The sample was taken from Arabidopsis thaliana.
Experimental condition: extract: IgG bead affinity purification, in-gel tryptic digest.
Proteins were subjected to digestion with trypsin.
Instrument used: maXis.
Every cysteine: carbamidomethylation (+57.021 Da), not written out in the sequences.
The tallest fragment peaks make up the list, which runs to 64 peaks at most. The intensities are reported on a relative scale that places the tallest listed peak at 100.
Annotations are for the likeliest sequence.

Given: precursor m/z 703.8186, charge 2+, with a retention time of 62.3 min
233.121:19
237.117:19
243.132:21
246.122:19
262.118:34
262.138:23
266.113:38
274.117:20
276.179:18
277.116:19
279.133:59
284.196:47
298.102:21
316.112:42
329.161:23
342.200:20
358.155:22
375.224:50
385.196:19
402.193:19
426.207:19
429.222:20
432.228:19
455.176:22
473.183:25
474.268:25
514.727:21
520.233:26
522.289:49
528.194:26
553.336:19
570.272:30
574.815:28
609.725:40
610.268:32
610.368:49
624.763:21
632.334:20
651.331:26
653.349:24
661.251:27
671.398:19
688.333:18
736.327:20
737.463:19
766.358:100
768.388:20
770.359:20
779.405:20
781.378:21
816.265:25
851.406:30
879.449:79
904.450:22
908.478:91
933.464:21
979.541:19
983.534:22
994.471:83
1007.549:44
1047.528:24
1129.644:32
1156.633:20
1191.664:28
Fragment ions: 262.138: y2, 266.113: b3-H2O, 298.102: internal AED-H2O, 316.112: internal AED, 375.224: y3, 473.183: internal EDLD, 522.289: y4, 528.194: b5, 651.331: y5, 766.358: y6, 879.449: y7, 994.471: y8
Putative IDs: {"(-17.03)-QTAEDLDEFLDK": 0.99}
Modified residues: cyclisation to pyroglutamate on the N-terminus
Chemical formula: C61H91N13O25
Error: -1.6 ppm
Explained intensity: 29%
Observed mass: 1405.623 Da
Order not shown by the fragments: Q1-E4, D11-K12